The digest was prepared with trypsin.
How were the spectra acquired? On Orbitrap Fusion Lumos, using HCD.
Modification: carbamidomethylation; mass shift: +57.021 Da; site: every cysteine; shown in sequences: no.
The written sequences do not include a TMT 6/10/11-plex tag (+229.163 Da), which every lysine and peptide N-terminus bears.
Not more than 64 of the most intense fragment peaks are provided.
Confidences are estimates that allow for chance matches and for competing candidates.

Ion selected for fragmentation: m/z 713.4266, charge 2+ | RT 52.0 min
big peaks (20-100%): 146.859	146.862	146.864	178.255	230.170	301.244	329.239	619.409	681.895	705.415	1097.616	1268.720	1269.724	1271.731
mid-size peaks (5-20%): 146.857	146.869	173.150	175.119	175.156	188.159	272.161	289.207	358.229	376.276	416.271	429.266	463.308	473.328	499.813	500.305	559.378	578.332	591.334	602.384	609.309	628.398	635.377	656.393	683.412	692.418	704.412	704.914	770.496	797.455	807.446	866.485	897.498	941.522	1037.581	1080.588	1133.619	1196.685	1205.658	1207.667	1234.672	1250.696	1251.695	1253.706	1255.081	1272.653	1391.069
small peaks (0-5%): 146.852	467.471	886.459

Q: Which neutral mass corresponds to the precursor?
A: Take the m/z, subtract 1.00728, multiply what remains by 2, and you get 1424.839 Da.

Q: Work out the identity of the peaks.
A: 175.119 = y1 | 619.409 = y3 | 897.498 = y5 | 1097.616 = y7 | 329.239 = b1 | 416.271 = b2 | 692.418 = b4 | 807.446 = b5 | 602.384 = y3-NH3 | 1080.588 = y7-NH3 | 301.244 = a1 | 704.914 = p-NH3(2+) | 230.170 = whole tag | 705.415 = p-NH3(2+)+i

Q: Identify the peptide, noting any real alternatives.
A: VSIYDSKR
Confidence in the match: 0.99

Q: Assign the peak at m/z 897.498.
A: m/z 897.498 is labelled y5, which refers to the last 5 residues (YDSKR), charge 1+.

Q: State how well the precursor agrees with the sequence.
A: The m/z should be 713.4269 in theory, so the error is -0.5 ppm.

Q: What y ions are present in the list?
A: y1, y3, y5 and y7.

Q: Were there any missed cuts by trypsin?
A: 1 in total, after K7.